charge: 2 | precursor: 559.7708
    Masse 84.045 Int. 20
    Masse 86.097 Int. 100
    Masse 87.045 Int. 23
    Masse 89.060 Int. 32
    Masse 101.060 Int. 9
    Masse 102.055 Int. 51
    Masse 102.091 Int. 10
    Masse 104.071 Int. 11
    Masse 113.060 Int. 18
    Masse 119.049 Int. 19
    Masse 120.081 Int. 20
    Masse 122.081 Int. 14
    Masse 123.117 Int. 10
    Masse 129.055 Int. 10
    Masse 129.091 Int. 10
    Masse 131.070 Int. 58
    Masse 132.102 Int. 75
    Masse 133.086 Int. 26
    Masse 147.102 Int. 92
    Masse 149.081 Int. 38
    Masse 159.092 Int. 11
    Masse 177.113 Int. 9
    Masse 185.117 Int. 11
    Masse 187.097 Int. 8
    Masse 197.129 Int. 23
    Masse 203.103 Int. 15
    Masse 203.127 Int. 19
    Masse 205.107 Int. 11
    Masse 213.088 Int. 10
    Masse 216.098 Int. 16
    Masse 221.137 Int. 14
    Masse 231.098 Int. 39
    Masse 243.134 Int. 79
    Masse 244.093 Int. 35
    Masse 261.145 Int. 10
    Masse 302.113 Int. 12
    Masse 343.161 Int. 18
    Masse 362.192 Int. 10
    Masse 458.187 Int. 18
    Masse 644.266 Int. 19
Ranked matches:
#1 NEVDWLTEL (prob. 0.99)
Elemental formula: C50H75N11O18
Calculated monoisotopic mass: 1117.5292 Da
Backbone bonds with an ion: 7 of 8
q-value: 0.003
From protein: HMG box-containing protein 1 (HBP1, O60381)
Neutral mass: 1117.527 Da
Annotation: 84.045 imm E-H2O; 86.097 imm L/I; 102.055 imm E; 132.102 y1; 159.092 imm W; 216.098 a2; 243.134 y2-H2O; 244.093 b2; 261.145 y2; 343.161 b3; 362.192 y3; 458.187 b4; 644.266 b5

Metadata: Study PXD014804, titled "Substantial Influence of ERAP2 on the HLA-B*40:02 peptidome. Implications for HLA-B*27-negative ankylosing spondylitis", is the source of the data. Organism of origin: Homo sapiens. Recorded for this sample: strain: HMy2.C1R transfected with HLA-B*40:02; material: B lymphoblastoid cells; extract: HLA class I-bound peptides (W6/32 immunoaffinity, acid elution). The peptides went into the measurement without being digested by a protease. MS2 spectra: HCD, acquired on Q Exactive.